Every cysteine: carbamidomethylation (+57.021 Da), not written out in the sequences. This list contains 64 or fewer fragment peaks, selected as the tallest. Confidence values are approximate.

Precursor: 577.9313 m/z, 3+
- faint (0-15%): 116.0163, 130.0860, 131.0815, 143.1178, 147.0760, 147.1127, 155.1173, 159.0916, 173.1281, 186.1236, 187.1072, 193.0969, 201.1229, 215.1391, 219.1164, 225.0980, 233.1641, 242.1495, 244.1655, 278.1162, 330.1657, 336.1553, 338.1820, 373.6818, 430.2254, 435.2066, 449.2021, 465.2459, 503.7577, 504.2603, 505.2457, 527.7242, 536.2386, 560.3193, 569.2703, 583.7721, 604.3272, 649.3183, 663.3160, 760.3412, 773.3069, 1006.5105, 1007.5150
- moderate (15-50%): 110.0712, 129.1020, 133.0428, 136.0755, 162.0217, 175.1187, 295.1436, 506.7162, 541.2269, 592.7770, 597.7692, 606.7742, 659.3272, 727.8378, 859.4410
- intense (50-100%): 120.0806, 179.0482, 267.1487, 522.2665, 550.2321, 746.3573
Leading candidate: LRDCNTHDSLLEVC - almost certain
Modified residues: only the fixed ones
Molecular formula: C69H114N22O26S2
Monoisotopic mass: 1730.7716 Da
Mass error: +0.3 ppm
Intensity explained: 37%
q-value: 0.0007
Protein match: Potassium voltage-gated channel subfamily B member 1 (KCNB1, E1BDC5)
Location: 60-73
Organism: Bos taurus
Specificity: one end was not made by the enzyme
Order taken from the database: L1-T6
Annotation: Imm-H = 110.0712; Imm-C(cam) = 133.0428; y1 = 179.0482; y2 = 278.1162; b7++ = 449.2021; b8++ = 506.7162; b9-H2O++ = 541.2269; b9++ = 550.2321; b10-H2O++ = 597.7692; b10++ = 606.7742; b11++ = 663.3160; b12++ = 727.8378; b6 = 760.3412

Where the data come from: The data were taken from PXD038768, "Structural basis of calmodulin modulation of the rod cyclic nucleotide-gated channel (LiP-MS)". The sample is from Bos taurus. Conditions of this sample: material: rod outer segment membranes. The protein sample was treated with trypsin for digestion. How were the spectra acquired? On Orbitrap Exploris 480, using HCD.